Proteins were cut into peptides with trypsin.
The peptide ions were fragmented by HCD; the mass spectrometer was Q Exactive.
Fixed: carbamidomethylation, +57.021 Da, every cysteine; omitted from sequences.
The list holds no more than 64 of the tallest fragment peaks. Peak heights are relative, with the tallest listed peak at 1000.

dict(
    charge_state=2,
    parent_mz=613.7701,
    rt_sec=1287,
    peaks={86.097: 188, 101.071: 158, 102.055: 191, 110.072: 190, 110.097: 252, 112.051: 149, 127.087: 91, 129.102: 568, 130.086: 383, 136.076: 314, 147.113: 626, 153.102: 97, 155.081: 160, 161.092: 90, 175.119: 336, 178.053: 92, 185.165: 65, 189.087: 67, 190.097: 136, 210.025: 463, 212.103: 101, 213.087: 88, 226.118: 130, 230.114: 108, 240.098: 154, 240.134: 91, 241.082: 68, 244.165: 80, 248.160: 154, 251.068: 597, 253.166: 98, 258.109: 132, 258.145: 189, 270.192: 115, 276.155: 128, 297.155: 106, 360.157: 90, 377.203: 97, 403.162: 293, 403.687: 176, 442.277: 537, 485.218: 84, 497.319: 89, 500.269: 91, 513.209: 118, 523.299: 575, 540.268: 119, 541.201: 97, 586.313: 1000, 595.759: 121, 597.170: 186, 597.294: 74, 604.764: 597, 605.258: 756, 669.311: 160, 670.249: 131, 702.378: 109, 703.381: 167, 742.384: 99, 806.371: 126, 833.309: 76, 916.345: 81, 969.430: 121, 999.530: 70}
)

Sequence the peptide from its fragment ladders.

The precursor at m/z 613.7701, charge 2+, has a neutral mass of 1225.526 Da.

Start at 19.018 (water plus a proton) and follow the y series from the C-terminus:
y1 147.113: +128.095 = K
y2 276.155: +129.042 = E
y3 377.203: +101.048 = T
y4 540.268: +163.065 = Y
y5 669.311: +129.043 = E
y6 806.371: +137.060 = H
y7 969.430: +163.059 = Y
Interval from the last y ion to the full peptide (MH+): 257.10 = a gap (could be A + W, or C(+57.02) + P, or E + Q, in either order)

The steps fix <gap 257.10>YHEYTEK, where a mass stands for residues that they leave open.

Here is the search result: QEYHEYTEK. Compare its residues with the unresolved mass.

QE accounts for the 257.10 gap (calc. 257.101).
Whole peptide: calculated 1225.525 Da, measured 1225.526.

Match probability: 0.99
Peak labels: [(605.258, "p-NH3^2+"), (147.113, "y1"), (604.764, "p-H2O^2+"), (129.102, "y1-H2O"), (130.086, "y1-NH3"), (136.076, "Y immonium"), (403.162, "b3-H2O"), (102.055, "E immonium"), (110.072, "H immonium"), (258.145, "y2-H2O"), (403.687, "y6^2+"), (669.311, "y5"), (101.071, "a1"), (240.098, "b2-H2O"), (258.109, "b2"), (670.249, "b5-NH3"), (276.155, "y2"), (806.371, "y6"), (969.430, "y7"), (540.268, "y4"), (230.114, "a2"), (541.201, "b4-NH3"), (377.203, "y3"), (485.218, "y7^2+"), (833.309, "b6-NH3"), (241.082, "b2-NH3")]